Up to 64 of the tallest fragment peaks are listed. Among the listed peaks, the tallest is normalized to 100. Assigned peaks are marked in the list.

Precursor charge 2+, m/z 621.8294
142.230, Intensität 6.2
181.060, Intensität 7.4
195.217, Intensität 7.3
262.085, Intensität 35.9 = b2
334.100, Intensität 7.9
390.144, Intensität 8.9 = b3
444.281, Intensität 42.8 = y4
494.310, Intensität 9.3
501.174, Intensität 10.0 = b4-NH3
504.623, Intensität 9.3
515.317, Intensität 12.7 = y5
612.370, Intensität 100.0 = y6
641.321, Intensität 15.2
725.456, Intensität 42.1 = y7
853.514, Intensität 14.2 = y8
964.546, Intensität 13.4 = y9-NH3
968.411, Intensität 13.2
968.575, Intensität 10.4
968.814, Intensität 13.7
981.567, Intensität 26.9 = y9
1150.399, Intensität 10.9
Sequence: NM(+15.99)QQLPAPTVK
Confidence in the match: high
Lower-ranked matches: nothing close
PTMs: oxidation on M2; Chemical formula: C53H91N15O17S; Monoisotopic mass: 1241.6438 Da; Share of listed intensity explained: 73%; Cleavages seen: 6 of 10; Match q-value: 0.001; Measured neutral mass: 1241.644 Da

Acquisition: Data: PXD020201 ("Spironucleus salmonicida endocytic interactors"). Organism: Spironucleus salmonicida. Experimental condition: extract: native anti-HA co-immunoprecipitation eluate. Protein cleavage by trypsin. MS used: Orbitrap Fusion Lumos.